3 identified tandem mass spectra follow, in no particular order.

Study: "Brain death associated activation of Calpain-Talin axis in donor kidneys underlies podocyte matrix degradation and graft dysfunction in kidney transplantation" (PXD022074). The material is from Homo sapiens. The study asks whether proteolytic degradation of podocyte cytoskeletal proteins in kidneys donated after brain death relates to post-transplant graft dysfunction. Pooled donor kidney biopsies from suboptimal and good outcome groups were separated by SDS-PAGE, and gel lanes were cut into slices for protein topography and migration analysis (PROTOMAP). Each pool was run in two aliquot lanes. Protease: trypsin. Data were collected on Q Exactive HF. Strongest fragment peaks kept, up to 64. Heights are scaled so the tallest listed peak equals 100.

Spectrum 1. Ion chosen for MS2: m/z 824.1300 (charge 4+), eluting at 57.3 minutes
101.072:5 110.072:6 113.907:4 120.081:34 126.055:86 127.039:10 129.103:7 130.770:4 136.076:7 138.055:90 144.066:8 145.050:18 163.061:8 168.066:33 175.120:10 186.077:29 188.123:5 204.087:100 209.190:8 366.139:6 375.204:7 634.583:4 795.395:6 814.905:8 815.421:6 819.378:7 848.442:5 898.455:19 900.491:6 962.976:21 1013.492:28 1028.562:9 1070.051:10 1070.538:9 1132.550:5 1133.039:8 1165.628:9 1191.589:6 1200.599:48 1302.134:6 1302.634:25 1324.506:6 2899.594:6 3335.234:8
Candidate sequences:
1. FN(+892.32)LTETSEAEIHQSFQHLLR at M+1 - good
Fragment annotation: 101.07 = Imm-Q, 110.07 = Imm-H, 120.08 = Imm-F, 138.06 = HexNAc fragment oxonium, 144.07 = HexNAc fragment oxonium, 168.07 = HexNAc-2H2O oxonium, 175.12 = y1, 186.08 = HexNAc-H2O oxonium, 204.09 = HexNAc oxonium, 366.14 = HexHexNAc oxonium, 375.20 = b3, 898.46 = y15++, 900.49 = y7, 962.98 = y16++, 1013.49 = y17++, 1028.56 = y8, 1070.05 = y18++, 1165.63 = y9, 1200.60 = Y0++, 1302.13 = Y1++, 1302.63 = Y1++ isotope

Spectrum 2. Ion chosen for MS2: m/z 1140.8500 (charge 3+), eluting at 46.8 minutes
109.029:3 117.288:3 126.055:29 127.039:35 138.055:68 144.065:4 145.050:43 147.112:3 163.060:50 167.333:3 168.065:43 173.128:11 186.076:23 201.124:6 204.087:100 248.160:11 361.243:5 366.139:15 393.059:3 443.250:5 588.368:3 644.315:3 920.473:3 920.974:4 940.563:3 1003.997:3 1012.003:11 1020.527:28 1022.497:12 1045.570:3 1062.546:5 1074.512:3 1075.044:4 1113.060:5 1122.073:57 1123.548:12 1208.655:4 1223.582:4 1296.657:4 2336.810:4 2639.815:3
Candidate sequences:
1. TVLEN(+1378.48)STSYEEAKNLLTK at M+2 - good
Fragment annotation: 138.06 = HexNAc fragment oxonium, 144.07 = HexNAc fragment oxonium, 147.11 = y1, 168.07 = HexNAc-2H2O oxonium, 173.13 = a2, 186.08 = HexNAc-H2O oxonium, 201.12 = b2, 204.09 = HexNAc oxonium, 248.16 = y2, 361.24 = y3, 366.14 = HexHexNAc oxonium, 443.25 = b4, 588.37 = y5, 644.32 = b6, 920.47 = y16++, 920.97 = y16++ isotope, 1020.53 = Y0++, 1045.57 = y9, 1122.07 = Y1++, 1208.66 = y10

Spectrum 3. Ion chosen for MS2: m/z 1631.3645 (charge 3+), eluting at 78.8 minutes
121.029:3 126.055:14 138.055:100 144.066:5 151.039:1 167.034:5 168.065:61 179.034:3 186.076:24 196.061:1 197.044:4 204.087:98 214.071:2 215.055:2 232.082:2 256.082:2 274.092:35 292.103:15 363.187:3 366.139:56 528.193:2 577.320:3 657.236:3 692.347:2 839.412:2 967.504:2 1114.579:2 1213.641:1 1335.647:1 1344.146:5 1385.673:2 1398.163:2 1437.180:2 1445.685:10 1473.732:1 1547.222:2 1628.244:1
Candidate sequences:
1. LGAC(+57.02)N(+2204.77)DTLQQLMEVFKFDTISEK - good
Error: +0.2 ppm
Fragment annotation: 138.06 = HexNAc fragment oxonium, 144.07 = HexNAc fragment oxonium, 168.07 = HexNAc-2H2O oxonium, 186.08 = HexNAc-H2O oxonium, 204.09 = HexNAc oxonium, 274.09 = NeuAc-H2O oxonium, 292.10 = NeuAc oxonium, 363.19 = y3, 366.14 = HexHexNAc oxonium, 528.19 = Hex2HexNAc oxonium, 577.32 = y5, 657.24 = HexHexNAcNeuAc oxonium, 692.35 = y6, 839.41 = y7, 967.50 = y8, 1114.58 = y9, 1213.64 = y10, 1344.15 = Y0++, 1445.69 = Y1++, 1473.73 = y12, 1547.22 = Y2++, 1628.24 = Y3++